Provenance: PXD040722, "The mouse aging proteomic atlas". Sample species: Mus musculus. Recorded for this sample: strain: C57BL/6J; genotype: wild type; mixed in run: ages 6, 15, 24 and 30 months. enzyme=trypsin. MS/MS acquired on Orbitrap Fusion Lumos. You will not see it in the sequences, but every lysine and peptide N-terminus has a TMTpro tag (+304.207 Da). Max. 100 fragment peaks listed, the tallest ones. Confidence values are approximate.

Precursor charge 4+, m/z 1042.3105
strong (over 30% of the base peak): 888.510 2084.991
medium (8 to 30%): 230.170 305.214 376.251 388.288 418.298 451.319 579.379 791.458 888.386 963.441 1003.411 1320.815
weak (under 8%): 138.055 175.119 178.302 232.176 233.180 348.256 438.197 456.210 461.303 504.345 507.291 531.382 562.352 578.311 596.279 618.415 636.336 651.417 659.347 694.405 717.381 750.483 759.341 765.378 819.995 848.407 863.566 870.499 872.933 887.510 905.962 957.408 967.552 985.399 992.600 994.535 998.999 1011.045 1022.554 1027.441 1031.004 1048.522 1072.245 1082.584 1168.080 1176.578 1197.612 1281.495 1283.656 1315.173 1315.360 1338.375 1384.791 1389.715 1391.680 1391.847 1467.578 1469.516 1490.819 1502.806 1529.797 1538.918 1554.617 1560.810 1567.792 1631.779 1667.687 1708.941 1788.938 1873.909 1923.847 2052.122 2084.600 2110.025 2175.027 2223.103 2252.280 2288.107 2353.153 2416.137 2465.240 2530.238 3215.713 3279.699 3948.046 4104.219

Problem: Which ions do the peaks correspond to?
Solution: 305.214 is cleaved tag | 348.256 is a1 | 376.251 is b1 | 438.197 is internal-PPDQ | 451.319 is y1 | 507.291 is b2 | 562.352 is y2-NH3 | 579.379 is y2 | 636.336 is b3 | 651.417 is internal-FAK | 694.405 is y3 | 750.483 is internal-VFAK | 765.378 is b4 | 791.458 is y4 | 870.499 is y5-H2O | 872.933 is b10²⁺ | 888.510 is y5 | 963.441 is b6-CH4SO | 1027.441 is b6 | 1320.815 is y6 | 1391.847 is y7 | 1538.918 is y8 | 1567.792 is b9-CH4SO | 1631.779 is b9 | 1873.909 is b11 | 2110.025 is b14-CH4SO | 2223.103 is b15-CH4SO | 2416.137 is b16 | 2465.240 is b17-CH4SO

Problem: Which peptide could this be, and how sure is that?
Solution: AMEEM[+15.9949]N[+0.9840]GKDLEGENIEIVFAKPPDQK (0.99)

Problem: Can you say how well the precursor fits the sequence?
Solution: The calculated m/z is 1042.3090, so the error is +1.4 ppm.

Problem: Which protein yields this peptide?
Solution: Heterogeneous nuclear ribonucleoprotein Q (Syncrip, Q7TMK9), residues 387 to 412.

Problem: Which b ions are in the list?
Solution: b1, b2, b3, b4, b6, b9, b10, b11 and b16.